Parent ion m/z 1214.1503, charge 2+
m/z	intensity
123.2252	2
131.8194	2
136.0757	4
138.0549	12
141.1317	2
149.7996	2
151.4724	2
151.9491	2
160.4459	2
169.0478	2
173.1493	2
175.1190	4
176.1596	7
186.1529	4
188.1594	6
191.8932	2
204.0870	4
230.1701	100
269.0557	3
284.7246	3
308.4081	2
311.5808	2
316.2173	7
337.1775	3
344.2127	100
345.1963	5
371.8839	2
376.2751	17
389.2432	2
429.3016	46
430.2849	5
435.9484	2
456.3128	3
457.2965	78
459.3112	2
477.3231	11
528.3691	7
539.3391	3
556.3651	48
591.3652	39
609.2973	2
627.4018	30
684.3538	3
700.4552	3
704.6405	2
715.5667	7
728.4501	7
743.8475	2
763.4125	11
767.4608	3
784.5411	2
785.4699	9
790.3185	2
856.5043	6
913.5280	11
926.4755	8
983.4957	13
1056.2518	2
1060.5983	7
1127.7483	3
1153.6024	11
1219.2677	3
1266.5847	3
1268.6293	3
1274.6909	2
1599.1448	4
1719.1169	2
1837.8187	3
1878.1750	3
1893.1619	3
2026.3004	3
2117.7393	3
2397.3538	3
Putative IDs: {"(+229.16)-NIVATGAGFVDGLGYGDNTK(+229.16)": "99%"}
Formula: C102[13C]8H173N25[15N]2O34 | Theoretical neutral mass: 2426.2847 Da | Error: +0.5 ppm | Matched intensity: 80% | Residues whose order the peaks leave open: G12-L13, G16-D17
Ions assigned:
230.1701  cleaved tag
344.2127  b1
457.2965  b2
556.3651  b3
429.3016  a2
591.3652  y3
627.4018  b4
376.2751  y1
983.4957  y7
913.5280  b8
1153.6024  y9
763.4125  y5
477.3231  y2
785.4699  b6
926.4755  y6
1060.5983  b9
316.2173  a1
528.3691  a3
728.4501  b5
856.5043  b7
136.0757  imm Y
1268.6293  y10
539.3391  b3-NH3
767.4608  b6-H2O
700.4552  a5
684.3538  y11++
1274.6909  b11
459.3112  y2-H2O

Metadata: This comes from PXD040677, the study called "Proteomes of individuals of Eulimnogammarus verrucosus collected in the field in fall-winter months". Experimental condition: organism: Eulimnogammarus verrucosus; material: whole body; setting: lake littoral, field collected. The protease used was trypsin. Acquisition instrument: Q Exactive HF. Fragments with a clear isotope pattern were recalculated as singly charged ions.